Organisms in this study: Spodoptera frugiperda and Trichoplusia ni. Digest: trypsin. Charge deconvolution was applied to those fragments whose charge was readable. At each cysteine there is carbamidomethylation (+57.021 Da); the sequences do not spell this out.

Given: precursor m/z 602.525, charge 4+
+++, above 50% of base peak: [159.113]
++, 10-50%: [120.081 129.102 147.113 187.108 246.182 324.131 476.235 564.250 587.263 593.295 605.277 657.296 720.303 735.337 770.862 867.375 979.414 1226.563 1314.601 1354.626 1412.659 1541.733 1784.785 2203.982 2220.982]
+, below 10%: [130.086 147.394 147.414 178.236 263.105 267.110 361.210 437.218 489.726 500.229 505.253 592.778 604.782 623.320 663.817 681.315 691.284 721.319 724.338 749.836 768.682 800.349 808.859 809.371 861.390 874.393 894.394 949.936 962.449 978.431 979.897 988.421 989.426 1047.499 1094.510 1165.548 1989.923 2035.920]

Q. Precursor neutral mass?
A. 2406.071 Da; that is (m/z − 1.00728) times 4.

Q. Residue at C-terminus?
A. Lysine (K).

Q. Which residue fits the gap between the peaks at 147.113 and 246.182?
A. The distance between the peaks is 99.069, which fits the residue mass of valine (V), 99.068.

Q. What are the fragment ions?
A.
mz,ion
147.113,y1
246.182,y2
361.210,y3
476.235,y4
605.277,y5
720.303,y6
867.375,y7
1094.510,y9
1784.785,y15
2220.982,y19
187.108,b2
623.320,b6
1047.499,b10
592.778,b11^2
657.296,b12^2
1412.659,b13
770.862,b14^2
721.319,b19^3
129.102,y1-H2O
130.086,y1-NH3
587.263,y5-H2O
2203.982,y19-NH3
159.113,a2
263.105,internal FD
267.110,internal EH
324.131,internal ADH
437.218,internal ADHL
120.081,imm F

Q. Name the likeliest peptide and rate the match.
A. SVADHLGTEHHEVQFDEN(deam)DVK, 0.99

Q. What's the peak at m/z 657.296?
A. The ion b12^2 gives the peak at m/z 657.296; it corresponds to the first 12 residues (SVADHLGTEHHE), charge 2+.

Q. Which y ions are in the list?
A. y1, y2, y3, y4, y5, y6, y7, y9, y15 and y19.

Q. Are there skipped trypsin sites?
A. Zero.

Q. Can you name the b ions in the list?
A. b2, b6, b10, b11, b12, b13, b14 and b19.